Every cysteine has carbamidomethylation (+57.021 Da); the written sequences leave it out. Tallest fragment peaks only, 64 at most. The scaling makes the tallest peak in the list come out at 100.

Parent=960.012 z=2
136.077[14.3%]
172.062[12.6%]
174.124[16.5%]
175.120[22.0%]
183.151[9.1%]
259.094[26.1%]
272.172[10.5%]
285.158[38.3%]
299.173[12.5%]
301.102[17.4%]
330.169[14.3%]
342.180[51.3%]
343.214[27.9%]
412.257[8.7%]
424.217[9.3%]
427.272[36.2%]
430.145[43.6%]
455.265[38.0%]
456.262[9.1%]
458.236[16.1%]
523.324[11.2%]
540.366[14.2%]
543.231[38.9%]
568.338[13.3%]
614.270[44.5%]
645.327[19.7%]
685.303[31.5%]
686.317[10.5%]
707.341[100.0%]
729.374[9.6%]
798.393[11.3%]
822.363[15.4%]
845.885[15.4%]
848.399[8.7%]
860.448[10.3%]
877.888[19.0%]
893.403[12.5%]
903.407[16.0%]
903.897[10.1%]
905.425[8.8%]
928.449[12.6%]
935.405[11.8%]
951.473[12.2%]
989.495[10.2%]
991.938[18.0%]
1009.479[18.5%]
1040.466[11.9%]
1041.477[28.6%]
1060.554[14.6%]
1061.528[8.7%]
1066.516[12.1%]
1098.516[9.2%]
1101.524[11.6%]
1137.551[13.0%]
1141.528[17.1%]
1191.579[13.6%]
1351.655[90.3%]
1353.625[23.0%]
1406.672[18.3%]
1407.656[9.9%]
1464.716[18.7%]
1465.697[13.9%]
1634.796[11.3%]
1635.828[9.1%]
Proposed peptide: K[Formyl]QGLLPLTFADPADYNK (probable, 90%)
Modified residues: formylation on K1 | Molecular formula: C88H135N21O27 | Bonds covered: 10 of 16 | Source protein: Aconitate hydratase, mitochondrial (ACO2, Q99798) | Protein's organism: Homo sapiens | Residues whose order the peaks leave open: K1-Q2, P6-L7, P12-D14, Y15-K17
Fragment assignments:
136.077 imm(Y)
285.158 b2
299.173 internal-QGL
342.180 b3
412.257 internal-QGLL
424.217 y3
455.265 b4
568.338 b5
645.327 internal-PLTFAD
707.341 y6
822.363 y7
893.403 y8
951.473 prec-NH3++
1040.466 y9
1141.528 y10
1351.655 y12
1464.716 y13

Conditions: Taxon: Homo sapiens. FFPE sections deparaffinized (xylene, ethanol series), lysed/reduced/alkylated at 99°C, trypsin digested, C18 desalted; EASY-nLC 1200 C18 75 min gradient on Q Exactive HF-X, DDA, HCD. Recorded for this sample: material: kidney biopsy, formalin-fixed paraffin-embedded; clinical group: focal segmental glomerulosclerosis (children). Cleaved with trypsin. These are HCD spectra.